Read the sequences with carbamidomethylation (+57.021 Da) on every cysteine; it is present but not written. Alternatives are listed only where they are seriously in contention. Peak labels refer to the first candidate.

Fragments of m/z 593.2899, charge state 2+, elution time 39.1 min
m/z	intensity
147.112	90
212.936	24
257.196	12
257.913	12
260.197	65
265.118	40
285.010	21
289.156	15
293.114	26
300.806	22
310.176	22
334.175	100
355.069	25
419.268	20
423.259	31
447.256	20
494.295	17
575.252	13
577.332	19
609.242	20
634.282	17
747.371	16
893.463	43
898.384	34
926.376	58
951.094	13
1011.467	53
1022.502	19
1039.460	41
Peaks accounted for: {"GYI internal": 334.175, "y1": 147.112, "y2": 260.197, "b7": 926.376, "a8": 1011.467, "y7": 893.463, "b8": 1039.460, "a2": 265.118, "a7": 898.384, "y3": 423.259, "b2": 293.114, "b4": 609.242, "y8": 1022.502, "y5": 577.332}
Assignment: YECRPGYIK
Match confidence: 0.99
Mods: only the fixed ones | Calculated monoisotopic mass: 1184.5648 Da | Matched intensity: 70% | Cleavages seen: 6 of 8

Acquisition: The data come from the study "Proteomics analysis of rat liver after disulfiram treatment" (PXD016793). The sample was prepared from Rattus norvegicus. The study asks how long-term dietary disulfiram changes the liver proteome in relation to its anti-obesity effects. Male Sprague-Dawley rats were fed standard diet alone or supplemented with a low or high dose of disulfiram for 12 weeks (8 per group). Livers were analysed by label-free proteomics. Experimental condition: strain: Sprague-Dawley; material: liver; treatment: none (standard diet alone); dose: 0 mg/kg body weight; medium: standard diet; time: 12 weeks. The enzyme used for digestion was trypsin. Spectra from Q Exactive, fragmentation method HCD.